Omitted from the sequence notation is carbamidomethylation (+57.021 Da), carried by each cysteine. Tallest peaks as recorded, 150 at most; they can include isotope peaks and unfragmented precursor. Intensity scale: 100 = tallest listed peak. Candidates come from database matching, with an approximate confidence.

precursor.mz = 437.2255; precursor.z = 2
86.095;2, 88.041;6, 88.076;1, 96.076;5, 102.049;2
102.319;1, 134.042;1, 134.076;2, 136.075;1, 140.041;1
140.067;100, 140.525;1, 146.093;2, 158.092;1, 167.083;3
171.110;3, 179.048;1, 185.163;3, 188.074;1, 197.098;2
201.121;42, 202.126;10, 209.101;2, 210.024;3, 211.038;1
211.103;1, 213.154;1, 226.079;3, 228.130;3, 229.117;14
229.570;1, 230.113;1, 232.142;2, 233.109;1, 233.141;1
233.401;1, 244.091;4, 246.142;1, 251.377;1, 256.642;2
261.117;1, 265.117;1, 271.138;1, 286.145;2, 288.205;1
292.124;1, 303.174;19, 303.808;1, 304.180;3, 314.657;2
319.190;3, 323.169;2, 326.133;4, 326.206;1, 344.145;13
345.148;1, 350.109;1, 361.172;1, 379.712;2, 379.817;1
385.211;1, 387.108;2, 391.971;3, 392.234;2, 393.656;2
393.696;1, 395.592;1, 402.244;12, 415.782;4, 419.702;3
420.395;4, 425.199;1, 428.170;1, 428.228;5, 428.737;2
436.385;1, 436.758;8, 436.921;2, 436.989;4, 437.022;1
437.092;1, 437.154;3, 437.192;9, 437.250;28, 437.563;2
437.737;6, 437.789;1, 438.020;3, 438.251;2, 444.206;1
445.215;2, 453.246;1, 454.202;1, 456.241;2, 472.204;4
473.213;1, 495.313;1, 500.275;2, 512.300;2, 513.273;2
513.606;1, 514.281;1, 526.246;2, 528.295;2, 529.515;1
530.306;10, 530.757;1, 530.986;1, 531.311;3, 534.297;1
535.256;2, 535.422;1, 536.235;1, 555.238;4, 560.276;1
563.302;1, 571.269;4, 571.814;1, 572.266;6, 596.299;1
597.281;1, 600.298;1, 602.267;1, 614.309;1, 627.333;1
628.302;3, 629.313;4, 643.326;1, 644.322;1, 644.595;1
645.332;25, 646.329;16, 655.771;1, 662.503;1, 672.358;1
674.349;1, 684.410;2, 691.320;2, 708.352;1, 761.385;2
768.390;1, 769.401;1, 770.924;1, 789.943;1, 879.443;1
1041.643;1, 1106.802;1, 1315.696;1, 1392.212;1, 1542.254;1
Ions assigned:
86.095 Imm-L/I
158.092 y(1)-NH3
201.121 a(2)
202.126 a(2) isotope
229.117 b(2)
232.142 y(2)
244.091 internal-DQ
303.174 y(3)
304.180 y(3) isotope
314.657 y(6)-NH3++
323.169 y(6)++
326.133 b(3)-H2O
344.145 b(3)
345.148 b(3) isotope
379.712 y(7)++
402.244 y(4)
428.228 precursor-H2O++
444.206 a(4)
454.202 b(4)-H2O
472.204 b(4)
513.273 y(5)-NH3
514.281 y(5)-NH3 isotope
530.306 y(5)
531.311 y(5) isotope
571.269 b(5)
627.333 y(6)-H2O
628.302 y(6)-NH3
645.332 y(6)
646.329 y(6) isotope
Leading candidate: DLDQVAGR
Assignment confidence: high, 99%
Modified residues: none
Elemental formula: C35H60N12O14
Monoisotopic mass: 872.4352 Da
Mass error: +1.4 ppm
Matched intensity: 39%
Residues whose order the peaks leave open: G7-R8

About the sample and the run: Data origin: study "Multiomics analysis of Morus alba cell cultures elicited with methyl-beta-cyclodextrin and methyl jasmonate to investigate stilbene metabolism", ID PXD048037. This sample is of Morus alba origin. Conditions of this sample: material: suspension culture cells; extract: total protein, phenol extraction, tryptic digest. Enzyme used for proteolysis: trypsin. The fragmentation method was CID, and the measurements were made on 6550 iFunnel Q-TOF LC/MS.